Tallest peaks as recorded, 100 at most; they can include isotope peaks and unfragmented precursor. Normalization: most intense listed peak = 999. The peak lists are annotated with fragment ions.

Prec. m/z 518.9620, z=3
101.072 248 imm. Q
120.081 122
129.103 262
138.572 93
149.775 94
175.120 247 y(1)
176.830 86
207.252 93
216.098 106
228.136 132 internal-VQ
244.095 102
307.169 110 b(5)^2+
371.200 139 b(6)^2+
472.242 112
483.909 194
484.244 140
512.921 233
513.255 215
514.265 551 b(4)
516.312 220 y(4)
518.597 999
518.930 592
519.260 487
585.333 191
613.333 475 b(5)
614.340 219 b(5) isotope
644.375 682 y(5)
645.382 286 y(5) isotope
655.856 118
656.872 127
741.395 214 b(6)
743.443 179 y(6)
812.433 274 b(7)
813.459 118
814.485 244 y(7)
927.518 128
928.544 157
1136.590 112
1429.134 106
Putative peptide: RDELVQAVQELVR
Confidence in the match: very high
Alternative assignments: n/a
Calculated monoisotopic mass: 1553.8526 Da
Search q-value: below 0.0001
From protein: Beta-Ala-Xaa dipeptidase (DEACI_2857, A0A8S0WPU6)
Residues: 11-23
Organism: Acididesulfobacillus acetoxydans

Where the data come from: This one is from Acididesulfobacillus acetoxydans. The sample: strain: DSM 29876; material: cells; medium: anoxic basal medium with glycerol and yeast extract; time: mid-exponential phase; treatment: sulfate as electron acceptor (20 mM sulfate). The peptides come from proteins digested with trypsin. How were the spectra acquired? On Orbitrap Exploris 480, using HCD.